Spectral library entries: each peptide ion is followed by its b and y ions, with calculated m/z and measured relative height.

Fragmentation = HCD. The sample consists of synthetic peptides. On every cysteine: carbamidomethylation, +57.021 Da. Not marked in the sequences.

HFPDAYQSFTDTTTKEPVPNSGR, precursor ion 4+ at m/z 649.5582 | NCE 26
265.638[43] "y_5++";
285.135[26] "b_2";
319.172[3] "y_3";
363.698[6] "y_7++";
366.161[9] "b_6++";
430.190[6] "b_7++";
433.215[6] "y_4";
473.706[11] "b_8++";
497.214[6] "b_4";
530.268[100] "y_5";
568.251[66] "b_5";
597.764[3] "b_10++";
622.306[31] "y_17+++";
629.337[3] "y_6";
643.839[14] "y_12++";
701.352[20] "y_13++";
726.389[26] "y_7";
731.315[34] "b_6";
751.876[49] "y_14++";
825.410[26] "y_15++";
855.432[9] "y_8";
859.373[14] "b_7";
868.926[54] "y_16++";
870.897[3] "b_15++";
932.955[6] "y_17++";
935.418[40] "b_16++";
946.405[11] "b_8";
983.527[3] "y_9";
1033.479[9] "b_18++";
1194.521[3] "b_10"

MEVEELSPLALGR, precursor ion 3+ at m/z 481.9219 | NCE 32
175.119[28] "y_1";
232.140[27] "y_2";
261.090[56] "b_2";
313.703[14] "y_6++";
345.224[45] "y_3";
360.159[7] "b_3";
416.262[100] "y_4";
489.201[4] "b_4";
529.346[59] "y_5";
618.244[4] "b_5";
626.398[10] "y_6";
713.430[7] "y_7";
826.515[6] "y_8";
955.557[9] "y_9";
1084.600[5] "y_10"

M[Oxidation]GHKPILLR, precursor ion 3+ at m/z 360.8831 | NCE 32
175.119[50] "y_1";
201.147[2] "y_3++";
288.203[46] "y_2";
306.216[8] "y_5++";
342.123[5] "b_3";
370.263[2] "y_6++";
401.287[100] "y_3";
438.793[2] "y_7++";
467.303[1] "y_8++";
470.218[3] "b_4";
514.371[31] "y_4";
611.424[56] "y_5";
739.519[7] "y_6"

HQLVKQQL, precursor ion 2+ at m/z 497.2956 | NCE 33
132.102[10] "y_1";
260.160[15] "y_2";
266.125[100] "b_2";
367.719[13] "b_6++";
379.209[44] "b_3";
388.219[10] "y_3";
431.748[14] "b_7++";
478.277[96] "b_4";
516.314[36] "y_4";
606.372[18] "b_5";
615.382[21] "y_5";
728.466[28] "y_6";
734.431[16] "b_6";
856.525[16] "y_7";
862.489[3] "b_7"

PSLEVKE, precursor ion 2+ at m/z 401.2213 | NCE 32
148.060[39] "y_1";
185.092[55] "b_2";
276.155[100] "y_2";
298.176[29] "b_3";
375.224[46] "y_3";
427.219[83] "b_4";
504.266[15] "y_4";
526.287[6] "b_5";
617.350[17] "y_5";
704.383[55] "y_6"

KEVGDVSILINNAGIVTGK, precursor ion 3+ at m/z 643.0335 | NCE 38
147.113[24] "y_1";
204.134[43] "y_2";
258.145[11] "b_2";
305.182[87] "y_3";
358.185[5] "b_7++";
404.250[59] "y_4";
517.334[6] "y_5";
529.262[29] "b_5";
574.356[54] "y_6";
628.330[31] "b_6";
645.393[34] "y_7";
715.362[60] "b_7";
759.436[22] "y_8";
828.446[100] "b_8";
873.479[44] "y_9";
941.530[52] "b_9";
986.563[27] "y_10"

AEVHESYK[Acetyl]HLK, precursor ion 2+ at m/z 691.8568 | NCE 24
147.113[5] "y_1";
201.087[15] "b_2";
260.197[15] "y_2";
300.155[4] "b_3";
397.256[11] "y_3";
437.214[24] "b_4";
542.283[100] "y_8++";
562.262[40] "b_9++";
566.257[25] "b_5";
567.361[5] "y_4";
591.817[95] "y_9++";
618.804[31] "b_10++";
653.289[5] "b_6";
730.425[5] "y_5";
817.457[39] "y_6";
946.499[38] "y_7";
986.458[14] "b_8";
1083.558[28] "y_8";
1123.517[9] "b_9"

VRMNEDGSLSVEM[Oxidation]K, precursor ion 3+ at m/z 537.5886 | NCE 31
147.113[10] "y_1";
256.177[7] "b_2";
294.148[25] "y_2";
305.149[3] "y_5++";
315.655[4] "b_5++";
361.691[4] "y_6++";
373.169[9] "b_6++";
387.217[4] "b_3";
423.191[19] "y_3";
445.195[5] "b_8++";
501.260[17] "b_4";
522.259[26] "y_4";
609.291[100] "y_5";
630.303[19] "b_5";
722.375[22] "y_6";
745.330[22] "b_6";
802.351[25] "b_7";
809.407[5] "y_7";
866.429[7] "y_8";
889.383[57] "b_8";
981.456[2] "y_9";
1002.467[5] "b_9"

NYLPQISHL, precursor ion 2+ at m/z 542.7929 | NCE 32
132.102[6] "y_1";
269.161[18] "y_2";
278.114[40] "b_2";
347.698[19] "y_6++";
356.193[21] "y_3";
391.198[40] "b_3";
404.240[3] "y_7++";
469.277[14] "y_4";
597.336[5] "y_5";
694.388[100] "y_6";
807.472[25] "y_7"

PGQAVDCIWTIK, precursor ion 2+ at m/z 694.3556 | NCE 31
147.113[33] "y_1";
155.081[20] "b_2";
260.197[26] "y_2";
283.140[100] "b_3";
354.177[67] "b_4";
361.245[35] "y_3";
453.246[24] "b_5";
468.236[3] "y_7++";
517.771[1] "y_8++";
547.324[43] "y_4";
568.273[20] "b_6";
617.318[4] "y_10++";
660.408[10] "y_5";
728.303[8] "b_7";
820.439[32] "y_6";
841.387[16] "b_8";
935.466[88] "y_7";
1027.467[6] "b_9";
1034.534[61] "y_8";
1105.571[61] "y_9";
1128.514[5] "b_10";
1233.630[8] "y_10";
1290.651[40] "y_11"

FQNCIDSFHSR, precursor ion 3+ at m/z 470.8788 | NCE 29
175.119[13] "y_1";
200.109[10] "y_3++";
262.151[28] "y_2";
273.643[7] "y_4++";
276.134[31] "b_2";
317.159[14] "y_5++";
374.672[24] "y_6++";
390.177[4] "b_3";
399.210[43] "y_3";
431.214[11] "y_7++";
511.230[25] "y_8++";
546.278[20] "y_4";
550.208[5] "b_4";
568.251[26] "y_9++";
632.280[4] "y_10++";
633.310[51] "y_5";
748.337[100] "y_6";
778.319[2] "b_6";
861.421[46] "y_7";
1021.452[8] "y_8"